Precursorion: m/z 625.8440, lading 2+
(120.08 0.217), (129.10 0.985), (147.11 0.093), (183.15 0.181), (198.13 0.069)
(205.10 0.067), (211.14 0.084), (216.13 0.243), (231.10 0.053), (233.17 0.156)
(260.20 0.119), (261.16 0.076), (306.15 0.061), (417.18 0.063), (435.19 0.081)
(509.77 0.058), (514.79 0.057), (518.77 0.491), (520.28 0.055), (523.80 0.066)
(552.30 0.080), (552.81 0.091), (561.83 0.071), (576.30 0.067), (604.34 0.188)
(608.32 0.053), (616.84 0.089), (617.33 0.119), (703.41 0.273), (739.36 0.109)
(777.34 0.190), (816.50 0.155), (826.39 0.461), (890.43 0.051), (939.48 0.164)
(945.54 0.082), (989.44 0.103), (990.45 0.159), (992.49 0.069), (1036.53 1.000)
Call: FGTEIVTNKNK [0.99]
Mods: none
Monoisotopic mass: 1249.6667 Da
Precursor error: +5.4 ppm
Matched intensity: 42%
Bond coverage: 8 of 10
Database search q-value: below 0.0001
From protein: Probable malate:quinone oxidoreductase (mqo, F0RFI2)
Protein's organism: Cellulophaga lytica
Stretches of unproven order: T7-K9
Peaks accounted for:
(120.08 0.217) (Imm-F), (129.10 0.985) (y1-18), (147.11 0.093) (y1), (183.15 0.181) (?), (198.13 0.069) (?)
(205.10 0.067) (b2), (211.14 0.084) (?), (216.13 0.243) (?), (231.10 0.053) (?), (233.17 0.156) (?)
(260.20 0.119) (?), (261.16 0.076) (y2), (306.15 0.061) (b3), (417.18 0.063) (b4-18), (435.19 0.081) (b4)
(509.77 0.058) (?), (514.79 0.057) (y9-18^2), (518.77 0.491) (?), (520.28 0.055) (?), (523.80 0.066) (y9^2)
(552.30 0.080) (y10^2), (552.81 0.091) (y10^2 iso1), (561.83 0.071) (?), (576.30 0.067) (?), (604.34 0.188) (y5)
(608.32 0.053) (?), (616.84 0.089) (parent-18^2), (617.33 0.119) (parent-17^2), (703.41 0.273) (y6), (739.36 0.109) (?)
(777.34 0.190) (?), (816.50 0.155) (y7), (826.39 0.461) (?), (890.43 0.051) (?), (939.48 0.164) (?)
(945.54 0.082) (y8), (989.44 0.103) (?), (990.45 0.159) (?), (992.49 0.069) (?), (1036.53 1.000) (?)

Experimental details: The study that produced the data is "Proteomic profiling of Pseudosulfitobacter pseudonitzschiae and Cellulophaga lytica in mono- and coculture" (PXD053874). Species listed for the study: Cellulophaga lytica and Pseudosulfitobacter pseudonitzschiae. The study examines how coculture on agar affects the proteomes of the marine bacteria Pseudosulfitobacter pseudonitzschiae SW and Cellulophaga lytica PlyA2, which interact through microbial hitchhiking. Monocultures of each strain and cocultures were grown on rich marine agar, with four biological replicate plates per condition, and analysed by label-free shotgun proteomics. Conditions of this sample: material: cells from agar colonies; medium: RMAR agar (1.2% agar). The proteins had been digested by trypsin. MS/MS on Orbitrap Exploris 480, fragmentation by HCD.